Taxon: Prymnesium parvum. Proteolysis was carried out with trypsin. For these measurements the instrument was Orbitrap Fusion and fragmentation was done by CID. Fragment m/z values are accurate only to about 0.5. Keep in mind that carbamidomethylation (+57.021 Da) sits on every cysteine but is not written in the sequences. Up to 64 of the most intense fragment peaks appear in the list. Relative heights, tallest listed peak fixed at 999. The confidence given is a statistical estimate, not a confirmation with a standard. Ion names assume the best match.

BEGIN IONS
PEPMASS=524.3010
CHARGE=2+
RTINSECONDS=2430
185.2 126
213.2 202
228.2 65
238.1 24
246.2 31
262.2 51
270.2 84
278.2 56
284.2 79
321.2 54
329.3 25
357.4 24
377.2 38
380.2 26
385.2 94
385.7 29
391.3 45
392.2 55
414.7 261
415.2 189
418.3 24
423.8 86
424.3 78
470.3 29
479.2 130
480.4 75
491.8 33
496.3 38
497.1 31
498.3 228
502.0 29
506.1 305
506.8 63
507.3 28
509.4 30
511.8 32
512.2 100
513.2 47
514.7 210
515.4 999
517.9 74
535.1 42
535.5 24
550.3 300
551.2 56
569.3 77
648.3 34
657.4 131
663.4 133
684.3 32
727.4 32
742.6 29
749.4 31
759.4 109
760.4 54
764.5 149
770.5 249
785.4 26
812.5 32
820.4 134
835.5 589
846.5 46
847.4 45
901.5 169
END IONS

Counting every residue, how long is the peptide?
Peptide length = 11 residues.

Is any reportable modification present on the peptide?
Negative.

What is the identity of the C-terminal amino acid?
That is lysine (K).

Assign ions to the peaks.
{"y3": 321.2, "y4": 392.2, "y5": 479.2, "y6": 550.3, "y7": 663.4, "y8": 764.5, "y9": 835.5, "b2": 213.2, "b3": 284.2, "b4": 385.2, "b5": 498.3, "b6": 569.3, "b8": 727.4, "b10": 901.5, "a2": 185.2, "a5": 470.3, "precursor-H2O 2+": 515.4, "y6 13C": 551.2}

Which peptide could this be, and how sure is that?
1) VLATLASASSK | 99%

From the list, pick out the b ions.
b2, b3, b4, b5, b6, b8 and b10.

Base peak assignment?
Peak at m/z 515.4, assigned precursor-H2O 2+: the whole peptide after loss of water.